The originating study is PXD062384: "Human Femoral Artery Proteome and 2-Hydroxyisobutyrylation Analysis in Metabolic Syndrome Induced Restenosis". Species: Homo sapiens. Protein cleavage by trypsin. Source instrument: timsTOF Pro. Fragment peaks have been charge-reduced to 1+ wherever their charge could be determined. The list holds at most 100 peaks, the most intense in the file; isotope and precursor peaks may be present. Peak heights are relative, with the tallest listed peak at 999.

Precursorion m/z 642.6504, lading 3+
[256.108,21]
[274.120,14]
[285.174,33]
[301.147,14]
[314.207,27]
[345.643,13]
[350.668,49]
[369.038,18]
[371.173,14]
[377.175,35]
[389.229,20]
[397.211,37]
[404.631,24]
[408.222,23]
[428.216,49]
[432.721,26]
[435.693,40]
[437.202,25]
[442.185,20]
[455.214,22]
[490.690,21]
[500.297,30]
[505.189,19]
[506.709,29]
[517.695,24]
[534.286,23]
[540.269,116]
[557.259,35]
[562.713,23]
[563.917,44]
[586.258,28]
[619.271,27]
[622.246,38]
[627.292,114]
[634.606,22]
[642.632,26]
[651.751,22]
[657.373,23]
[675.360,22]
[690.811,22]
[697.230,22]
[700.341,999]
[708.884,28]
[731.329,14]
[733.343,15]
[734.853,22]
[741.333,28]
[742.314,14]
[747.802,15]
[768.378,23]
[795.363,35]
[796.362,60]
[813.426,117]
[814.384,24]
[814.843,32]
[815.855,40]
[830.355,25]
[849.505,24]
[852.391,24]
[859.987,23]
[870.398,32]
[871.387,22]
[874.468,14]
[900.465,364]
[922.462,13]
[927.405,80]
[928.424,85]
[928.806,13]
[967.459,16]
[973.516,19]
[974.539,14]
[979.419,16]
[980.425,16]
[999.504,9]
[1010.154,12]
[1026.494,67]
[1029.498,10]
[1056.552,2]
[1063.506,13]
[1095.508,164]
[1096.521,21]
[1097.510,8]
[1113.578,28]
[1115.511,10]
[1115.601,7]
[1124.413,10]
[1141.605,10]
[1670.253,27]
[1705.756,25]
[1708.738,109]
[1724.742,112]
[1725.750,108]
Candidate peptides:
1) HTAMVSWGGVSIPN(-17.03)SPFR, 35%
Observed mass: 1924.929 Da
What each peak is: 256.108 (internal SW-H2O); 274.120 (internal SW); 350.668 (y6++); 435.693 (b8++); 455.214 (b9-H2O++); 540.269 (b5); 557.259 (b11++); 586.258 (y5-NH3); 627.292 (b6); 700.341 (y6); 734.853 (y14-NH3++); 795.363 (b7-H2O); 813.426 (y7); 852.391 (b8-H2O); 870.398 (b8); 900.465 (y8); 927.405 (b9); 1026.494 (b10); 1056.552 (y10); 1095.508 (b11-H2O); 1113.578 (y11)